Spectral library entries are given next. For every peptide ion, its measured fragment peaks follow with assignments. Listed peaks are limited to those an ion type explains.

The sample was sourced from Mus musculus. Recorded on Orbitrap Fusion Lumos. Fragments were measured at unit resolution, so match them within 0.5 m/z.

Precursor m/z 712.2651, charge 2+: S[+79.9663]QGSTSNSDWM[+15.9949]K
129.03 <530> y(1)-18
147.07 <392> y(1)
159.09 <352> imm(W)
198.09 <583> b(2)-98
255.08 <999> b(3)-98
276.16 <265> y(2)-18
294.07 <367> y(2)
296.07 <308> b(2)
342.13 <249> b(4)-98
480.20 <332> y(3)
530.25 <226> b(6)-98
595.45 <263> y(4)
663.33 <305> prec-98^2
742.20 <299> b(7)
883.34 <286> y(7)
984.33 <225> y(8)
1071.32 <219> y(9)
ID confidence: 99%